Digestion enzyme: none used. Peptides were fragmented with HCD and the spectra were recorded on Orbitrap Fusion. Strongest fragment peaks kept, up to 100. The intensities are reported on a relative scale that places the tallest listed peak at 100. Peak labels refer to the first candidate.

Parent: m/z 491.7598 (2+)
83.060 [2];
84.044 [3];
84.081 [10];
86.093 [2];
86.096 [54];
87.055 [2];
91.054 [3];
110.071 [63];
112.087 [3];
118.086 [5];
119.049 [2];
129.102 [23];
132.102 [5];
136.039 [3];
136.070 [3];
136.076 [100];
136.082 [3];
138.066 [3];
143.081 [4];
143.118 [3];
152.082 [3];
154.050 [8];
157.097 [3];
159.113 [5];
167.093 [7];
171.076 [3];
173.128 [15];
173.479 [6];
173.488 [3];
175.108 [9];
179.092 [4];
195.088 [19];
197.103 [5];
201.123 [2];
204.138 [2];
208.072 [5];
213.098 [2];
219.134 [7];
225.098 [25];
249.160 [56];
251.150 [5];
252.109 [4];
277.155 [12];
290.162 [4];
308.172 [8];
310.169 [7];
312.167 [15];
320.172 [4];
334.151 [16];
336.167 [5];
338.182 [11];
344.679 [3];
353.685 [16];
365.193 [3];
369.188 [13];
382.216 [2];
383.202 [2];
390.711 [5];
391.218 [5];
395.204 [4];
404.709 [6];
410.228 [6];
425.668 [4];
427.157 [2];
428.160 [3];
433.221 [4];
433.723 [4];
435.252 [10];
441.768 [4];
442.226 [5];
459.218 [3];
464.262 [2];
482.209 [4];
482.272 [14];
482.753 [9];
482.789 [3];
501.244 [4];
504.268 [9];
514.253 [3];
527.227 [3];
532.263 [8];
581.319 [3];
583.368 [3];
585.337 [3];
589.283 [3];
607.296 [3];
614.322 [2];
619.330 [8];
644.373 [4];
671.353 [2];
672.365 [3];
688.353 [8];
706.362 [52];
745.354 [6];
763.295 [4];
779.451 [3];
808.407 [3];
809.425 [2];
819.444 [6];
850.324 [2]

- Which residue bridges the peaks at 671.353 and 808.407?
  Peak-to-peak difference 137.054; matches histidine (H), residue mass 137.059.

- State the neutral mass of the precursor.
  Computed: 981.505 Da. Method: (m/z − 1.00728) × 2.

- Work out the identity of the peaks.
  118.09 (y1 +V) | 175.11 (y2 +G) | 312.17 (y3 +H) | 369.19 (y4 +G) | 482.27 (y5 +L) | 619.33 (y6 +H) | 310.17 (y6++) | 706.36 (y7 +S) | 353.69 (y7++) | 819.44 (y8 +I) | 410.23 (y8++) | 277.16 (b2 +YI) | 501.24 (b4 +SH) | 671.35 (b6 +LG) | 808.41 (b7 +H) | 404.71 (b7++) | 433.22 (b8++ +G) | 157.10 (y2-H2O) | 688.35 (y7-H2O) | 344.68 (y7-H2O++) | 249.16 (a2) | 482.75 (precursor-H2O++) | 167.09 (int GH-CO) | 173.13 (int IS-CO) | 195.09 (int GH) | 197.10 (int SH-CO) | 201.12 (int IS) | 225.10 (int SH) | 251.15 (int HL) | 252.11 (int GHG) | 308.17 (int HLG) | 320.17 (int ISH-H2O) | 338.18 (int ISH) | 365.19 (int LGHG) | 395.20 (int SHLG) | 86.10 (Imm-L/I) | 110.07 (Imm-H) | 136.08 (Imm-Y) | 433.72 (b8++ M+1)

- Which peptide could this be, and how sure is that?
  YISHLGHGV (99%)

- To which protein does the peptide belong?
  Aryl hydrocarbon receptor repressor (AHRR, A9YTQ3), residues 587 to 595.